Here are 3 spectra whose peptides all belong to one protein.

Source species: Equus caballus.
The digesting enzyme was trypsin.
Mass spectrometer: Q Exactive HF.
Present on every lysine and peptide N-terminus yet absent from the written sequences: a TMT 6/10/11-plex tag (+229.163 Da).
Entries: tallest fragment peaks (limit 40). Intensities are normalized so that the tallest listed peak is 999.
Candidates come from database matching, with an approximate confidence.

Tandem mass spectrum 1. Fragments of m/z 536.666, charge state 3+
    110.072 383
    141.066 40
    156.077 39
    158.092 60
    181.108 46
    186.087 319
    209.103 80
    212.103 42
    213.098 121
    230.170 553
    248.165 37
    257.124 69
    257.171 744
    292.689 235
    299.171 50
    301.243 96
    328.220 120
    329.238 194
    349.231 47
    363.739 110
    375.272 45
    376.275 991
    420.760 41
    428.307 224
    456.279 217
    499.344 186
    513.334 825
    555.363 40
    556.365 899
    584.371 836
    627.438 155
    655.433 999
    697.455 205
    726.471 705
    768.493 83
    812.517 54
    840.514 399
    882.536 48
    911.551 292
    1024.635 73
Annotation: y1 376.275, y2 513.334, y2²⁺ 257.171, y3 584.371, y3²⁺ 292.689, y4 697.455, y4²⁺ 349.231, y5 768.493, y6 882.536, b1 329.238, b2 428.307, b3 499.344, b4 556.365, b5 655.433, b6 726.471, b7 840.514, b8 911.551, b9 1024.635, a1 301.243, a5 627.438, a7 812.517, internal AN-CO 158.092, internal AH-CO 181.108, internal AN 186.087, internal AH 209.103, internal ANA 257.124, internal NAL 299.171, immonium H 110.072, tag ion 230.170
Putative IDs:
  VVAGVANALAHK (very strong, 99%)

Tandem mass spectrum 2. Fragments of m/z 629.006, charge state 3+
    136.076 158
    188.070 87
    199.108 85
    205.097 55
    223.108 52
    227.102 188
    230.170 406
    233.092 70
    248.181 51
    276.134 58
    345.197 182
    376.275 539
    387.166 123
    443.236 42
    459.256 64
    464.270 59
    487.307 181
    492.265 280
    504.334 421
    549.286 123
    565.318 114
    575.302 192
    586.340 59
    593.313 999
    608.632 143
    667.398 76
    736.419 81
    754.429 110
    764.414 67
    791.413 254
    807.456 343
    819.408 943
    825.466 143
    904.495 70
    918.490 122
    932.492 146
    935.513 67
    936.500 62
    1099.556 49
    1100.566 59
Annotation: y1 376.275, y2 504.334, y3 667.398, y4 754.429, y5 825.466, b1 345.197, b2 492.265, b3 593.313, b5 819.408, b6 932.492, y2-NH3 487.307, y4-H2O 736.419, y5-H2O 807.456, y6-H2O 935.513, y6-NH3 936.500, b3-H2O 575.302, a2 464.270, a3 565.318, a5 791.413, a6 904.495, internal TP 199.108, internal PE 227.102, immonium Y 136.076, tag ion 230.170
Putative IDs:
  DFTPELQASYQK (very strong, 99%)

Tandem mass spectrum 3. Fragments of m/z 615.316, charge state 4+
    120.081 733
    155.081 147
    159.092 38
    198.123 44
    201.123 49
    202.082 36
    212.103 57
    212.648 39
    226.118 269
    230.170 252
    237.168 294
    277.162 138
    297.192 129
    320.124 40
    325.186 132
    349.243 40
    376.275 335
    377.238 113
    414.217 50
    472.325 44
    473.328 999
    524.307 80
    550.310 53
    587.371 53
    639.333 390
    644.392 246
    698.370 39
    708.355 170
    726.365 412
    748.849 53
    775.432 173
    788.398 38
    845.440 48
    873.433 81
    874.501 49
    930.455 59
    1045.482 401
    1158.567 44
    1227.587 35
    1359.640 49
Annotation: y1 376.275, y2 473.328, y2²⁺ 237.168, y3 587.371, y4 644.392, y5 775.432, y6 874.501, y9²⁺ 550.310, b1 377.238, b2 524.307, b3 639.333, b4 726.365, b5 873.433, b6 930.455, b7 1045.482, b8 1158.567, b10 1359.640, b4-H2O 708.355, b9-H2O 1227.587, a1 349.243, a4 698.370, a5 845.440, internal PG 155.081, internal LS 201.123, internal SN 202.082, internal NP 212.103, internal PGA 226.118, internal FGD 320.124, internal PGAV 325.186, immonium F 120.081, tag ion 230.170
Putative IDs:
  FFDSFGDLSNPGAVMGNPK (very strong, 99%)

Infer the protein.
Hemoglobin subunit beta (HBB, P02062).

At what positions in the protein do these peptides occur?
FFDSFGDLSNPGAVMGNPK (41-59), DFTPELQASYQK (121-132), VVAGVANALAHK (133-144).

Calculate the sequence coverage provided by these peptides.
The coverage comes to 43 of 146 residues, or 29%.